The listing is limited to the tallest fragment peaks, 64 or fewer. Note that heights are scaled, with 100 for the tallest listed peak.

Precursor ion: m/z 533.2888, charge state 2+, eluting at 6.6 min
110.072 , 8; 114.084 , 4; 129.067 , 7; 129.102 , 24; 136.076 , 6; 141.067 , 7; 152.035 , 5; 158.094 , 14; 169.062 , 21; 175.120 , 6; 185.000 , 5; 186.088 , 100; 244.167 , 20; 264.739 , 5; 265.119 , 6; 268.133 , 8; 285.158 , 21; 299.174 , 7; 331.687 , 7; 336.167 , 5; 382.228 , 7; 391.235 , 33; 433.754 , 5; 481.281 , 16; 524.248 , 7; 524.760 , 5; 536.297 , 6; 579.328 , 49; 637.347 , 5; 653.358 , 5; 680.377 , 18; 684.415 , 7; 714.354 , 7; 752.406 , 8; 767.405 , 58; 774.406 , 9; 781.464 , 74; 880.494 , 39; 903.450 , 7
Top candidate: GQLSTPTHPK
Confidence: 90%
Formula: C46H76N14O15
Calculated monoisotopic mass: 1064.5615 Da
Bond coverage: 5 of 9
Order taken from the database: G1-Q2, P6-H8, P9-K10
Annotation: 110.072 (imm(H)); 129.102 (y1-H2O); 158.094 (a2); 169.062 (b2-NH3); 186.088 (b2); 244.167 (y2); 299.174 (b3); 331.687 (y6-H2O²⁺); 336.167 (internal-PTH); 579.328 (y5); 680.377 (y6); 767.405 (y7); 880.494 (y8)

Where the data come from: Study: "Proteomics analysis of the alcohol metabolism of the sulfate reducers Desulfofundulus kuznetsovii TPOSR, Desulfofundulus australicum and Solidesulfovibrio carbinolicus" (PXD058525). Recorded for this sample: material: cells; genotype: wild type; treatment: electron donor: ethanol; dose: 20 mM; medium: sulfate basal medium with cobalt and vitamin B12; time: mid-exponential phase. Digestion: trypsin. Acquisition: HCD on Orbitrap Exploris 480.